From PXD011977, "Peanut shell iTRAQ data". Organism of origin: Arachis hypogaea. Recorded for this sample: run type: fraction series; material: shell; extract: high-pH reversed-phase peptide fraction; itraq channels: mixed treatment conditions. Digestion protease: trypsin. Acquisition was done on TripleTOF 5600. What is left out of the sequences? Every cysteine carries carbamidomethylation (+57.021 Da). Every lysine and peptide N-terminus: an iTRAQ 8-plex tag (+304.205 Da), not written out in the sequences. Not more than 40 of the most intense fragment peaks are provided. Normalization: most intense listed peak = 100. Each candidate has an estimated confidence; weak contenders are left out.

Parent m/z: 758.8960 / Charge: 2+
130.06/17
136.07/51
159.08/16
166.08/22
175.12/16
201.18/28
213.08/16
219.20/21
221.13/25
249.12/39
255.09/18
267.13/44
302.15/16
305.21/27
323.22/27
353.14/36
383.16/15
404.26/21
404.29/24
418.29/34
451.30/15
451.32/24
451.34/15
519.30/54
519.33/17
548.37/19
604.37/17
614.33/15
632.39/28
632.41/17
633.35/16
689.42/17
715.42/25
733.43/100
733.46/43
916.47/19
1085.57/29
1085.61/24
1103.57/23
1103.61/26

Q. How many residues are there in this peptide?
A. It contains 11 residues.

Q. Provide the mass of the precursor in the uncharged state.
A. 1515.777 Da, obtained as 2 × (m/z − 1.00728).

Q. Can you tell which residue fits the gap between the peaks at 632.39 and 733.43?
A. The residue mass of threonine (T) is 101.05, which matches the gap of 101.04.

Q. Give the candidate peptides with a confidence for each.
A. VDLTPDGTFTF, probability 99%

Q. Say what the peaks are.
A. 166.08 y1, 267.13 y2, 519.30 b2, 632.39 b3, 733.43 b4, 1103.57 b8, 249.12 y2-H2O, 715.42 b4-H2O, 1085.57 b8-H2O

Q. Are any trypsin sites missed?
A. None were missed.

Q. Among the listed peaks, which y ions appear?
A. y1 and y2.

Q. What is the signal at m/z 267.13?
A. Ion: y2. m/z: 267.13. Corresponds to the last 2 residues (TF), charge 1+.